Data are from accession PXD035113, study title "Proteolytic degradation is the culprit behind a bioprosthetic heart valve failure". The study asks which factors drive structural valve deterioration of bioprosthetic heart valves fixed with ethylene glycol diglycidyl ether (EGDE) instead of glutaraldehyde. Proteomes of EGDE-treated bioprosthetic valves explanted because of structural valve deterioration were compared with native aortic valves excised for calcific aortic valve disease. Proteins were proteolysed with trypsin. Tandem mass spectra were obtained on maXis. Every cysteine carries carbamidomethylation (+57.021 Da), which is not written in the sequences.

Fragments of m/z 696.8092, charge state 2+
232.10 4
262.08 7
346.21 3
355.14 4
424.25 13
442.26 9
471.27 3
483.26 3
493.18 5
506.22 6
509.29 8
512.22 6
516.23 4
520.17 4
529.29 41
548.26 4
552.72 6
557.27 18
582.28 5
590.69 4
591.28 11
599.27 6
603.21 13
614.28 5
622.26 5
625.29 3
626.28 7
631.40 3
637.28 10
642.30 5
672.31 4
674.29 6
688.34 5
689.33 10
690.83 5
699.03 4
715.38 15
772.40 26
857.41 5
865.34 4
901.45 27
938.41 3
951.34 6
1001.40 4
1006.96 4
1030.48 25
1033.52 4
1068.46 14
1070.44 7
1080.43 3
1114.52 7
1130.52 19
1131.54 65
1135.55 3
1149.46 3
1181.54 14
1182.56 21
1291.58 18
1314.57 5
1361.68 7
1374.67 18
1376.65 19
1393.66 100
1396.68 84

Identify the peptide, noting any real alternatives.
  TCTEEGWSPTPK (99%)

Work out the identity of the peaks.
262.08  b2
442.26  y4
520.17  int CTEE
529.29  y5
557.27  y10-18^2
603.21  b5-18
637.28  y11-18^2
715.38  y6
772.40  y7
901.45  y8
951.34  b8
1030.48  y9
1114.52  y10-17
1131.54  y10
1149.46  b10
1291.58  y11

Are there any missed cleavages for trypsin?
No site was missed.

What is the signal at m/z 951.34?
Peak m/z 951.34 -> b8: the first 8 residues (TCTEEGWS), charge 1+.

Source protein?
Complement factor H-related protein 1 (CFHR1, Q03591), residues 71 to 82; number of other genes with the same peptide: 1.

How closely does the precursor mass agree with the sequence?
With a calculated m/z of 696.8086, the error comes to +0.8 ppm.